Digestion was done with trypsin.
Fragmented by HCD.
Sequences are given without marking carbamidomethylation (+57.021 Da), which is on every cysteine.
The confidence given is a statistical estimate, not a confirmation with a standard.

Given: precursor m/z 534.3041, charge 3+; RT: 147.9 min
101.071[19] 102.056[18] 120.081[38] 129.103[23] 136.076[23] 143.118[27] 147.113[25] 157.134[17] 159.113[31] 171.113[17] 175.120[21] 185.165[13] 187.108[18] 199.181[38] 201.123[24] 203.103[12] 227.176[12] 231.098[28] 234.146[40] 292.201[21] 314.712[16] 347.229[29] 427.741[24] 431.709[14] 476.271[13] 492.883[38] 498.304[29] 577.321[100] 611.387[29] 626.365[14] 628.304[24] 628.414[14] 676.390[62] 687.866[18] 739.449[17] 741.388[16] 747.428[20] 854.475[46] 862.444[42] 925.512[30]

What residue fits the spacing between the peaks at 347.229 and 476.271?
The separation is 129.042, consistent with glutamate (E) at residue mass 129.043.

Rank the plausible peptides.
IIRDLQDAVTELSK
Estimated confidence: 99%

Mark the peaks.
101.071: imm Q | 102.056: imm E | 129.103: y1-H2O | 143.118: internal AV-CO | 147.113: y1 | 171.113: internal AV | 199.181: a2 | 201.123: internal VT | 203.103: internal TE-CO | 227.176: b2 | 231.098: internal TE | 234.146: y2 | 347.229: y3 | 427.741: b7²⁺ | 476.271: y4 | 498.304: b4 | 577.321: y5 | 611.387: b5 | 676.390: y6 | 687.866: y12²⁺ | 739.449: b6 | 747.428: y7 | 854.475: b7 | 925.512: b8